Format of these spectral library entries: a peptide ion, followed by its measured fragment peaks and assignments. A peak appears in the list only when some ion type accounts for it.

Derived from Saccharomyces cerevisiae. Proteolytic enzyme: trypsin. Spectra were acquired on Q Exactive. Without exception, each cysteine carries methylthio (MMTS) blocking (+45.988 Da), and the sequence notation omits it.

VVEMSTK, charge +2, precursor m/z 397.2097
60.04 14 immonium S
72.08 100 immonium V
84.08 10 immonium K-NH3
102.06 5 immonium E
129.10 13 y1-H2O
130.09 5 y1-NH3
147.11 16 y1
171.15 53 a2
199.14 13 b2
248.16 9 y2
335.19 11 y3
466.23 12 y4
577.26 9 y5-H2O
595.27 27 y5
694.34 12 y6
Confidence in the match: near certain

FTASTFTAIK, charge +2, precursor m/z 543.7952
84.08 5 immonium K-NH3
86.10 24 immonium L/I
120.08 100 immonium F
129.10 8 y1-H2O
130.09 4 y1-NH3
147.11 9 y1
221.13 41 a2
231.11 24 b2-H2O
249.12 14 b2
260.20 4 y2
302.15 7 b3-H2O
331.23 6 y3
432.28 8 y4
490.22 5 b5-H2O
680.40 5 y6
767.43 16 y7
838.46 31 y8
939.51 10 y9
Confidence in the match: near certain